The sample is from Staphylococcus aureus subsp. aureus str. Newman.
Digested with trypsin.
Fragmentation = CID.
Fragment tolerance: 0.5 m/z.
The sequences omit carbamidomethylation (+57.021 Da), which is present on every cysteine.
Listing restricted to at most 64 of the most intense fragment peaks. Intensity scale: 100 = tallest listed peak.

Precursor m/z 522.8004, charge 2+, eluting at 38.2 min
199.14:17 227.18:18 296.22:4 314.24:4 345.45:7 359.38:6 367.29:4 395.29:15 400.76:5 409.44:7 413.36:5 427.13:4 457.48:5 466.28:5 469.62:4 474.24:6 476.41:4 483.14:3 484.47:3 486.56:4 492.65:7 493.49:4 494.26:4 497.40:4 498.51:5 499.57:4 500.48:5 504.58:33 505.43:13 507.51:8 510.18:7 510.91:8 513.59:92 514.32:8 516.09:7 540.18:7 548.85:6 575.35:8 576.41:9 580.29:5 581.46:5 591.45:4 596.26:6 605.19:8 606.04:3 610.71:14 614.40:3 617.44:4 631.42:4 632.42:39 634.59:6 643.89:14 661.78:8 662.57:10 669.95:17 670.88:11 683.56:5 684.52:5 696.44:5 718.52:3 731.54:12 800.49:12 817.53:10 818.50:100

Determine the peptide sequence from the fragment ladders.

Converting the precursor at m/z 522.8004 (2+) to neutral mass gives 1043.586 Da.

Start at 19.018 (water plus a proton) and follow the y series from the C-terminus:
y ion 474.24: +455.22 = an unassigned stretch
y ion 575.35: +101.11 = T
y ion 632.42: +57.07 = G
y ion 731.54: +99.12 = V
y ion 818.50: +86.96 = S
Final y -> MH+: 226.09 = a mass that would fit E + P, or L/I + L/I

The b series is read from the N-terminus and starts from a proton (1.007):
b2 227.18: +226.17 = a mass that would fit E + P, or L/I + L/I
b3 314.24: +87.06 = S
b4 413.36: +99.12 = V

Putting the steps together: (226.17 Da)SVGT(455.22 Da). This is not a full sequence.

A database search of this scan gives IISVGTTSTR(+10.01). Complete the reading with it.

- II: calculated 226.168, observed 226.17
- TSTR(+10.01): calculated 455.237, observed 455.22
The whole peptide comes to 1043.585 Da, against 1043.586 measured.

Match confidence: almost certain
Interpreted peaks: 474.24 -> y4, 575.35 -> y5, 632.42 -> y6, 731.54 -> y7, 818.50 -> y8, 227.18 -> b2, 314.24 -> b3, 413.36 -> b4, 614.40 -> y6-H2O, 800.49 -> y8-H2O, 296.22 -> b3-H2O, 395.29 -> b4-H2O, 199.14 -> a2, 513.59 -> p-H2O^2